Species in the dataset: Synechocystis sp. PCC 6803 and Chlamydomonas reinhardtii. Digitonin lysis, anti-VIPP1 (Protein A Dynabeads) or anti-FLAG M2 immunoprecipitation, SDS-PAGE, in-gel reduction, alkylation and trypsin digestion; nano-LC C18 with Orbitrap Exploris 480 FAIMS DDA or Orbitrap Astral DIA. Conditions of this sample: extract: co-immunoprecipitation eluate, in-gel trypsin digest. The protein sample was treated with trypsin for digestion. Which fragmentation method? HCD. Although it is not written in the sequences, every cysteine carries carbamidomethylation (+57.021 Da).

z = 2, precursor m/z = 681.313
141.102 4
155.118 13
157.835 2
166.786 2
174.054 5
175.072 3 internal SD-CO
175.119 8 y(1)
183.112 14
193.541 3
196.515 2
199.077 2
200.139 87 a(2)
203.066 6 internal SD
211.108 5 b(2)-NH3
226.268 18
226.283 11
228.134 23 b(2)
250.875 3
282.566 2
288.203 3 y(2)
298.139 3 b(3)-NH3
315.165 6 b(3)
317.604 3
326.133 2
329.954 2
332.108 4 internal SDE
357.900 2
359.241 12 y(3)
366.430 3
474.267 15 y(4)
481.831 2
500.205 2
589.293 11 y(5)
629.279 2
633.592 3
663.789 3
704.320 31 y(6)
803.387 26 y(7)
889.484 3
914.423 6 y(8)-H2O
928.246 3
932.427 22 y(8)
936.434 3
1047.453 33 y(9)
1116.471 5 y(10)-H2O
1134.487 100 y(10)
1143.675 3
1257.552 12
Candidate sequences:
1. NLSDEVDDDALR (prob. 99%)
Formula: C54H88N16O25
Calculated mass: 1360.6107 Da
Backbone bonds with an ion: 10 of 11
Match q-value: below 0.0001
Protein's organism: Chlamydomonas reinhardtii
Observed mass: 1360.611 Da
Residues the ladder does not order: N1-L2